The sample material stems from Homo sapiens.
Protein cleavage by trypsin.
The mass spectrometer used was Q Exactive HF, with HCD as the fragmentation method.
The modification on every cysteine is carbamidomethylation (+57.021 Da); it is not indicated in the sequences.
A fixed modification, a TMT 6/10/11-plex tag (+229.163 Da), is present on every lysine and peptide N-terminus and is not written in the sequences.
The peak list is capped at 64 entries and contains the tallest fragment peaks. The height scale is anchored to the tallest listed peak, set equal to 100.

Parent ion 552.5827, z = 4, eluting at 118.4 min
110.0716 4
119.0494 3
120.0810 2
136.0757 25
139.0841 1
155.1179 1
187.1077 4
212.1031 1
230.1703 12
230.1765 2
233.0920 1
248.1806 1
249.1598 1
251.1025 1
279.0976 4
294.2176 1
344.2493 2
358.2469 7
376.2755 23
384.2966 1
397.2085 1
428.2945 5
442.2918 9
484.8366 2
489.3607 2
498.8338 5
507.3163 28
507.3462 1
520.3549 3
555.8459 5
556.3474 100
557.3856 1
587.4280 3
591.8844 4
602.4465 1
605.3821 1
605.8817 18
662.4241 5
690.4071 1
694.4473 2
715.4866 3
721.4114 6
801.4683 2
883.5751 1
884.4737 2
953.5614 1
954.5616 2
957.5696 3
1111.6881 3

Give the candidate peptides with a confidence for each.
KQPALDVLYDVMK (99%)

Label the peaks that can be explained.
b6^2 at 556.35; y2 at 507.32; imm Y at 136.08; y1 at 376.28; b7^2 at 605.88; whole tag at 230.17; b4^2 at 442.29; b2^2 at 358.25; y4 at 721.41; b8^2 at 662.42; b5^2 at 498.83; YD internal at 279.10; b6 at 1111.69; b1 at 587.43; b2 at 715.49; b10^2 at 801.47; y5 at 884.47; b1^2 at 294.22; PALD internal at 397.21; YD-28 internal at 251.10; b4 at 883.58

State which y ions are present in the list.
y1, y2, y4 and y5.

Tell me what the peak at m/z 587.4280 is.
Ion b1 is the peak at m/z 587.4280: the first residue (K), charge 1+.